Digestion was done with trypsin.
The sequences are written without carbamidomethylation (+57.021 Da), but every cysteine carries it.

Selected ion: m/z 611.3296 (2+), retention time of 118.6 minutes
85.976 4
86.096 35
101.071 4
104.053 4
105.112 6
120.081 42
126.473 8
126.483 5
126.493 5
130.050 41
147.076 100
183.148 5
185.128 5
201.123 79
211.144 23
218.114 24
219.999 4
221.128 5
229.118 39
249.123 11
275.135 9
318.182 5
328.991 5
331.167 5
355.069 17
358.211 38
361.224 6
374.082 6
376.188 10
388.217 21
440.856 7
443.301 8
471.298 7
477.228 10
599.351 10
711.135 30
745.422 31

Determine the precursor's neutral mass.
First m/z − 1.00728, then × 2: 1220.645 Da.

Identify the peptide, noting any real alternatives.
DIFTPLFLGAQ (99%)

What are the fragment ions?
imm(L/I): 86.096
imm(Q): 101.071
imm(F): 120.081
y1-NH3: 130.050
y1: 147.076
internal-PL-CO: 183.148
a2: 201.123
internal-PL: 211.144
y2: 218.114
internal-FT-CO: 221.128
b2: 229.118
internal-FT: 249.123
y3: 275.135
internal-FLG: 318.182
internal-PLF: 358.211
b3: 376.188
y4: 388.217
internal-PLFL: 471.298
b4: 477.228
internal-PLFLGA: 599.351
y7: 745.422

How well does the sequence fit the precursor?
Taking 611.3293 as the calculated m/z, the error equals +0.4 ppm.

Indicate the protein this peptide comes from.
Alpha-aminoadipate reductase (SMACR_01210, A0A8S8ZNX2), residues 255 to 265.

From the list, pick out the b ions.
b2, b3 and b4.